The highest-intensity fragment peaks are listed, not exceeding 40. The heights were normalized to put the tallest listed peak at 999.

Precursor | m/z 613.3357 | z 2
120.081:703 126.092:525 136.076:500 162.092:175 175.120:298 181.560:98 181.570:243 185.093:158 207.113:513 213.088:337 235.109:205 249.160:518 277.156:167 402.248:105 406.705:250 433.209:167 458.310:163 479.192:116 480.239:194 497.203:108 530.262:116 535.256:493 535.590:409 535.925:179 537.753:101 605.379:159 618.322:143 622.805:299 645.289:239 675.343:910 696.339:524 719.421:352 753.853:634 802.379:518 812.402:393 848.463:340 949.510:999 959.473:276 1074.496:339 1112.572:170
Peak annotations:
120.081: immonium F
126.092: immonium K(ac)-17
136.076: immonium Y
175.120: y_1
249.160: a_2
277.156: b_2
458.310: y_3
605.379: y_4
719.421: y_5
848.463: y_6
949.510: y_7
1112.572: y_8
Suggested sequence: LYTENFLK[Acetyl]R
Conf.: confident
Close rivals: none
PTMs: acetylation on K8 | Calculated monoisotopic mass: 1224.6503 Da | Precursor error: +5.4 ppm | Bonds covered: 7 of 8 | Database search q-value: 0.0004 | Protein match: Probable aminopeptidase YDR415C (YDR415C, Q04033) | Position in protein: 210-218 | Species: Saccharomyces cerevisiae | Precursor neutral mass: 1224.657 Da | Residues the ladder does not order: L7-K8

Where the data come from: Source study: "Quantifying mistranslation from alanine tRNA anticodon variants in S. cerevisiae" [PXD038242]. The sample material stems from Saccharomyces cerevisiae. Recorded for this sample: material: cells; medium: medium lacking leucine and uracil. Proteolytic enzyme: trypsin. Acquisition details: instrument Orbitrap Eclipse, fragmentation HCD.